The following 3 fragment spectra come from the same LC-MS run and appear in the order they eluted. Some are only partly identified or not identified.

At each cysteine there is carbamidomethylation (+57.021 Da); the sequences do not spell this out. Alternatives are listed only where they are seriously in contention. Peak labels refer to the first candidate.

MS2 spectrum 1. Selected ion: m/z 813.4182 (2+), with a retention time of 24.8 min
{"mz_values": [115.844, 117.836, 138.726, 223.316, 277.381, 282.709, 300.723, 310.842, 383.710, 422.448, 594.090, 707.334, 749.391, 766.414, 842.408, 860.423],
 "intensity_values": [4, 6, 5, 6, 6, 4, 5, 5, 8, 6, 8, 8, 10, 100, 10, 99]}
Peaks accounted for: -
Likeliest peptide: none found

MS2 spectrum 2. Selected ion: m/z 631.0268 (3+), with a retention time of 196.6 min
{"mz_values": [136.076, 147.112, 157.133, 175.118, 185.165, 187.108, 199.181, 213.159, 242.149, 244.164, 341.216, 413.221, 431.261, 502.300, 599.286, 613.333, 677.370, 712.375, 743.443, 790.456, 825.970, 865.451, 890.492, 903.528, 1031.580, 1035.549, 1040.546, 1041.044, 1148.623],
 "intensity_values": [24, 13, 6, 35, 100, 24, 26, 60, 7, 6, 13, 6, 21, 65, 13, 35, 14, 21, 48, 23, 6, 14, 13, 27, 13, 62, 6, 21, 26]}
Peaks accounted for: y1 +K (147.11); y5 (431.26); y6 +A (502.30); y8 +LQ (743.44); b8 (865.45); b10 +LG (1035.55); b11 +L (1148.62); y7-NH3 (613.33); a2 (187.11); internal LQ (242.15)
Likeliest peptide: DVALHTLDLGLLQAGAGVK
P(correct): 90%
Calculated monoisotopic mass: 1890.0575 Da
Cleavages seen: 6 of 18
Protein: Protein ClpV1 (clpV, Q88IA4)
Location: 269-287
Species: Pseudomonas putida
Residues whose order the peaks leave open: D1-D8, L9-G10, L12-Q13, G15-V18

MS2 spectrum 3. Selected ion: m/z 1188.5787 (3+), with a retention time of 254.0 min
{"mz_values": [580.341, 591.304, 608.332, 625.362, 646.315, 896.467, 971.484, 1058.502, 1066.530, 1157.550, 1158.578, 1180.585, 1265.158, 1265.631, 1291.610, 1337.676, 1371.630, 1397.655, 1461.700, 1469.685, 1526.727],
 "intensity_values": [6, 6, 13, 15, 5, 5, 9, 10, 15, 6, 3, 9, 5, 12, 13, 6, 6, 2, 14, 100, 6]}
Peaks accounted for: -
Likeliest peptide: unassigned

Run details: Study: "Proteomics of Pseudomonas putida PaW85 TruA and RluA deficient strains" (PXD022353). Sample species: Pseudomonas putida KT2440. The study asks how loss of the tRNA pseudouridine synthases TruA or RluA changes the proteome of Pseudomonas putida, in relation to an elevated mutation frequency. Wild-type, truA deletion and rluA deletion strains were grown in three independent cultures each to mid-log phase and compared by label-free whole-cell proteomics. Conditions of this sample: strain: PaW85 (KT2440 isogenic); material: whole cells; genotype: wild type; medium: M9 glucose + casamino acids; time: mid-log phase. Digestion: trypsin. Tandem mass spectra were obtained on LTQ Orbitrap XL.